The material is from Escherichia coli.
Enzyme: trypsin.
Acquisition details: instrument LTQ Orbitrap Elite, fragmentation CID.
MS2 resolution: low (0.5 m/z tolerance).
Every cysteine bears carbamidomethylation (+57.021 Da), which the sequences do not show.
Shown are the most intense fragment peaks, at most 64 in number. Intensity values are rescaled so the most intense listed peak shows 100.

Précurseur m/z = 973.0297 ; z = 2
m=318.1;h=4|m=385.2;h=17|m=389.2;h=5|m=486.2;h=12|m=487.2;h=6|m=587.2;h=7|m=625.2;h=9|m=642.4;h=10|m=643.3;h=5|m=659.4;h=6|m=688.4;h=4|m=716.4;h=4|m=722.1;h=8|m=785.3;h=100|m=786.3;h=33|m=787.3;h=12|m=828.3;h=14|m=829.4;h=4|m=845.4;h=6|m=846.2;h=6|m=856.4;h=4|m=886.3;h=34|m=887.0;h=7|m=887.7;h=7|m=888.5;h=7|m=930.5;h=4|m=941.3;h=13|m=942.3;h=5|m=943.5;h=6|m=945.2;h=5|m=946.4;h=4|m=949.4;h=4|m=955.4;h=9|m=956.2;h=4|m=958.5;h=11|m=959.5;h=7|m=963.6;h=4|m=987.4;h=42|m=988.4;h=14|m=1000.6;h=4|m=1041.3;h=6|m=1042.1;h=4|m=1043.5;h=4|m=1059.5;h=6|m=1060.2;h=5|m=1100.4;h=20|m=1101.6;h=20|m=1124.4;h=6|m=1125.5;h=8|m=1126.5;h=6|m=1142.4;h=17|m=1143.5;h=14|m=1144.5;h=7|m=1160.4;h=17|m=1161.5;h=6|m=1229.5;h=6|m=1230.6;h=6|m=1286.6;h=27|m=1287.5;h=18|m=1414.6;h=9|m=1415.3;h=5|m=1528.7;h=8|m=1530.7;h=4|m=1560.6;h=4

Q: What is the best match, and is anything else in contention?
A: LGFVNQGEITTPTTTPIR - 99%

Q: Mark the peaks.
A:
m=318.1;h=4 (b3)|m=385.2;h=17 (y3)|m=389.2;h=5 (a4)|m=486.2;h=12 (y4)|m=487.2;h=6 (unassigned)|m=587.2;h=7 (y5)|m=625.2;h=9 (unassigned)|m=642.4;h=10 (b6-17)|m=643.3;h=5 (b6-17+i)|m=659.4;h=6 (b6)|m=688.4;h=4 (unassigned)|m=716.4;h=4 (unassigned)|m=722.1;h=8 (unassigned)|m=785.3;h=100 (y7)|m=786.3;h=33 (y7+i)|m=787.3;h=12 (unassigned)|m=828.3;h=14 (b8-17)|m=829.4;h=4 (b8-17+i)|m=845.4;h=6 (b8)|m=846.2;h=6 (unassigned)|m=856.4;h=4 (unassigned)|m=886.3;h=34 (y8)|m=887.0;h=7 (unassigned)|m=887.7;h=7 (unassigned)|m=888.5;h=7 (unassigned)|m=930.5;h=4 (unassigned)|m=941.3;h=13 (b9-17)|m=942.3;h=5 (b9-17+i)|m=943.5;h=6 (unassigned)|m=945.2;h=5 (unassigned)|m=946.4;h=4 (unassigned)|m=949.4;h=4 (unassigned)|m=955.4;h=9 (unassigned)|m=956.2;h=4 (unassigned)|m=958.5;h=11 (b9)|m=959.5;h=7 (b9+i)|m=963.6;h=4 (unassigned)|m=987.4;h=42 (y9)|m=988.4;h=14 (y9+i)|m=1000.6;h=4 (unassigned)|m=1041.3;h=6 (b10-18)|m=1042.1;h=4 (b10-18+i)|m=1043.5;h=4 (unassigned)|m=1059.5;h=6 (b10)|m=1060.2;h=5 (unassigned)|m=1100.4;h=20 (y10)|m=1101.6;h=20 (unassigned)|m=1124.4;h=6 (unassigned)|m=1125.5;h=8 (unassigned)|m=1126.5;h=6 (unassigned)|m=1142.4;h=17 (b11-18)|m=1143.5;h=14 (unassigned)|m=1144.5;h=7 (unassigned)|m=1160.4;h=17 (b11)|m=1161.5;h=6 (b11+i)|m=1229.5;h=6 (unassigned)|m=1230.6;h=6 (unassigned)|m=1286.6;h=27 (y12)|m=1287.5;h=18 (y12+i)|m=1414.6;h=9 (y13)|m=1415.3;h=5 (unassigned)|m=1528.7;h=8 (y14)|m=1530.7;h=4 (unassigned)|m=1560.6;h=4 (b15)

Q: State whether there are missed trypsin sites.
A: Zero.